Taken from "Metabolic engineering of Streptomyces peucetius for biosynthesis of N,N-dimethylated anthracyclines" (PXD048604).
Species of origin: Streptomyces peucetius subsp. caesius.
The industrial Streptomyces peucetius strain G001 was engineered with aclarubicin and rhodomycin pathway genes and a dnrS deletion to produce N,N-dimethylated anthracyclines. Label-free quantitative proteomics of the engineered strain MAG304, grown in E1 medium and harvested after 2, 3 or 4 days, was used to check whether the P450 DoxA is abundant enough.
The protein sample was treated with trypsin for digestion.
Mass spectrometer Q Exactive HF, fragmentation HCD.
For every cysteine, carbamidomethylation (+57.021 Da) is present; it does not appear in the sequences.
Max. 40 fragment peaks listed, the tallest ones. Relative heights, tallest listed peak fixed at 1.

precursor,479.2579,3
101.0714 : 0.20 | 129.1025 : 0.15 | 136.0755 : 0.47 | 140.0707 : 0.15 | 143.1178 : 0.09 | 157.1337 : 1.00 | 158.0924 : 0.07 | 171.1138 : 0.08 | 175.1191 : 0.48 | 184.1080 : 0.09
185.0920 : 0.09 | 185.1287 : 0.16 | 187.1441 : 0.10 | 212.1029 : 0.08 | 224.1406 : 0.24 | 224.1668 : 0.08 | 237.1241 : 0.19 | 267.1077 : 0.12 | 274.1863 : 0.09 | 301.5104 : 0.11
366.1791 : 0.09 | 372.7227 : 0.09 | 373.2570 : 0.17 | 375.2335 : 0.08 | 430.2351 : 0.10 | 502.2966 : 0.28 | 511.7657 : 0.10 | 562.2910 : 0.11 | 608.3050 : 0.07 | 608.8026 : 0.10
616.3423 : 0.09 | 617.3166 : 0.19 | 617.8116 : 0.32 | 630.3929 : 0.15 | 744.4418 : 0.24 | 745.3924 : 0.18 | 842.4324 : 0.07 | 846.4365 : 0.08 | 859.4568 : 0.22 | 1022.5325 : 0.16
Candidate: AIQTYDNKEVVR - confident, 98%
Theoretical neutral mass: 1434.7467 Da
Explained intensity: 68%
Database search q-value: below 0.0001
Protein's organism: Streptomyces peucetius
Peak annotations: {"175.1191": "y1", "274.1863": "y2", "373.2570": "y3", "502.2966": "y4", "630.3929": "y5", "744.4418": "y6", "372.7227": "y6²⁺", "859.4568": "y7", "430.2351": "y7²⁺", "1022.5325": "y8", "511.7657": "y8²⁺", "562.2910": "y9²⁺", "185.1287": "b2", "158.0924": "y1-NH3", "842.4324": "y7-NH3", "617.3166": "y10-H2O²⁺", "617.8116": "y10-NH3²⁺", "157.1337": "a2", "101.0714": "Imm-Q", "136.0755": "Imm-Y"}